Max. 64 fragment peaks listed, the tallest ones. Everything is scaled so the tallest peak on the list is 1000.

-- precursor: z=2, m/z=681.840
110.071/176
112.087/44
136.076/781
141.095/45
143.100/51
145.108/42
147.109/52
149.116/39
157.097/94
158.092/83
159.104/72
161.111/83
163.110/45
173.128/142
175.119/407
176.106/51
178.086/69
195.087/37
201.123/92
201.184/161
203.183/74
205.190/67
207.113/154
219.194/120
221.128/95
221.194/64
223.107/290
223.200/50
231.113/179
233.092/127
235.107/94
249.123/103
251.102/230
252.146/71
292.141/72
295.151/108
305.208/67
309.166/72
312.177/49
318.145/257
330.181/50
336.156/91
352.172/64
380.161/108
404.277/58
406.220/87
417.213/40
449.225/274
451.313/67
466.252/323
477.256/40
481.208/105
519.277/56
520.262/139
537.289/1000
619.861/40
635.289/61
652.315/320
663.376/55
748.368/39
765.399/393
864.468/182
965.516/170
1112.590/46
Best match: YSFTVIDAPGHR
Match probability: 99%
PTMs: none
Elemental formula: C62H91N17O18
Calculated mass: 1361.6728 Da
Source protein: Elongation factor 1 alpha (Q5EUA2)
Residues: 67-78
Organism: Phaeodactylum tricornutum
Measured neutral mass: 1361.665 Da
Residues whose order the peaks leave open: Y1-S2, P9-G10
Matched peaks: 110.071 immonium H, 112.087 immonium R-17, 136.076 immonium Y, 158.092 y1-17, 173.128 int TV-28, 175.119 y1, 195.087 int GH, 201.123 int TV, 207.113 int SF-28, 221.128 int FT-28, 223.107 a2, 231.113 int FT-18, 233.092 b2-18, 235.107 int SF, 249.123 int FT, 251.102 b2, 292.141 int PGH, 295.151 y2-17, 312.177 y2, 318.145 y6-17(2+), 336.156 int SFT, 352.172 y3-17, 380.161 b3-18, 449.225 y4-17, 466.252 y4, 481.208 b4-18, 520.262 y5-17, 537.289 y5, 635.289 y6-17, 652.315 y6, 748.368 y7-17, 765.399 y7, 864.468 y8, 965.516 y9, 1112.590 y10

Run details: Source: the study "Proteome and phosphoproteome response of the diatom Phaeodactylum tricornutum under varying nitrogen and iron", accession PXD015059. The sample was prepared from Phaeodactylum tricornutum. Sample details: material: cells. The proteins had been digested by trypsin. Spectrometer: LTQ Orbitrap Velos.